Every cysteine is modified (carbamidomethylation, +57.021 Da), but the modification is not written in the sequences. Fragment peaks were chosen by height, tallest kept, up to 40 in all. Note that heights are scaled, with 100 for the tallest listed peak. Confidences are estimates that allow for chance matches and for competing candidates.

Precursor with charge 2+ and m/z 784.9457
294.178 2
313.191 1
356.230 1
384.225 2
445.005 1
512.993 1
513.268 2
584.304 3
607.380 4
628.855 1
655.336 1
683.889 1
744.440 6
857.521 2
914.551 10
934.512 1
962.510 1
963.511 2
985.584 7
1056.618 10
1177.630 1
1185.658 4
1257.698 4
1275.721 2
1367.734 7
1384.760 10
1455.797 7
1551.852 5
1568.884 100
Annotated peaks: y2+ at 294.178; y4+ at 607.380; y5+ at 744.440; y6+ at 857.521; y7+ at 914.551; y8+ at 985.584; y9+ at 1056.618; y10+ at 1185.658; y11++ at 628.855; y12+ at 1384.760; y13+ at 1455.797; b3+ at 313.191; b4+ at 384.225; b5+ at 513.268; b6+ at 584.304; b7+ at 655.336; b10+ at 962.510; b12+ at 1275.721; y12-NH3+ at 1367.734; y12-H2O++ at 683.889; b12-H2O+ at 1257.698; a4+ at 356.230; a10+ at 934.512; p+ at 1568.884
Leading candidate: LAQAEAAGLHK[hydroxyisobutyryl]VFK
Match confidence: fairly confident, 85%
Modifications: hydroxyisobutyrylation on K11; Elemental formula: C72H117N19O20; Bonds covered: 11 of 13; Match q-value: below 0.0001; From protein: DNA topoisomerase 2-beta (Top2b, Q64511); Protein's organism: Mus musculus; Precursor neutral mass: 1567.877 Da

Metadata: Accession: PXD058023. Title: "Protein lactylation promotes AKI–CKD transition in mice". Sample: Mus musculus. Recorded for this sample: material: kidney. Peptides were produced with trypsin as the protease. MS instrument: timsTOF Pro. Processing: isotope clusters collapsed and converted to charge 1; other peaks left as measured.